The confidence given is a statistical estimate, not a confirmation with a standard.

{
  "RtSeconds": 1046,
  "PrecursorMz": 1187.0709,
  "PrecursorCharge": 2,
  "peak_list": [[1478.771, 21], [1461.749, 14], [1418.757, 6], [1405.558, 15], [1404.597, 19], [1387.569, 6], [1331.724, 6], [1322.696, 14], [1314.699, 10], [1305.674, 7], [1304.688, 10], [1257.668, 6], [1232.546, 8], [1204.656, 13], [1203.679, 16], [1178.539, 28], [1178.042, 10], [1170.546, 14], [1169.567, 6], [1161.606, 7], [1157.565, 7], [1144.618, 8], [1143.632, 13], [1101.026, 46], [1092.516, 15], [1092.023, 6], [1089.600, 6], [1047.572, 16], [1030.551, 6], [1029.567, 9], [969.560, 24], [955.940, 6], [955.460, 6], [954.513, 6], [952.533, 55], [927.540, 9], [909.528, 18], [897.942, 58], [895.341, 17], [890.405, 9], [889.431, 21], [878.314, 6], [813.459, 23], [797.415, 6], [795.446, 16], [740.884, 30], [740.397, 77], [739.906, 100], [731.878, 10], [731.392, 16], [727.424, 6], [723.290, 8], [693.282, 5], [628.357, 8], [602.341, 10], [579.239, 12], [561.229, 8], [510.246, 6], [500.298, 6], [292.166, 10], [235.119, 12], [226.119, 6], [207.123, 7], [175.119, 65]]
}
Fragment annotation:
y1 +R: 175.119
y8: 969.560
y10 +PH: 1203.679
y10++: 602.341
y12 +GA: 1331.724
y13 +F: 1478.771
y13++: 739.906
y14++ +D: 797.415
y16++ +NS: 897.942
y17++ +D: 955.460
y19++ +YK: 1101.026
b5: 579.239
b6 +N: 693.282
b8 +SD: 895.341
b13: 1404.597
y4-NH3: 500.298
y5-NH3: 628.357
y6-NH3: 727.424
y8-NH3: 952.533
y9-NH3: 1089.600
y11-NH3: 1257.668
y12-NH3: 1314.699
y13-NH3: 1461.749
y13-NH3++: 731.392
y16-NH3++: 889.431
y19-H2O++: 1092.023
y19-NH3++: 1092.516
b5-H2O: 561.229
b8-NH3: 878.314
b13-NH3: 1387.569
p-H2O++: 1178.042
p-NH3++: 1178.539
int. PH-CO: 207.123
int. PQ: 226.119
int. PH: 235.119
int. YK: 292.166
Proposed sequence: GDYKDNSDFGAPHPQVQSVRR, probability 99%
Molecular formula: C101H153N33O34
Theoretical neutral mass: 2372.1258 Da
Precursor mass error: +0.6 ppm
Share of listed intensity explained: 64%
Source protein: Beta-crystallin B2 (Crybb2, P62696)
Position in protein: 169-189
Observed mass: 2372.127 Da

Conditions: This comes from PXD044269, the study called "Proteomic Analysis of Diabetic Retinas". This one is from Mus musculus. Recorded for this sample: strain: C57BL/6J; material: retina; extract: global proteome (no glycan enrichment). Enzymatic digestion was performed using trypsin. Fragment spectra were generated by HCD and measured on LTQ Orbitrap Velos.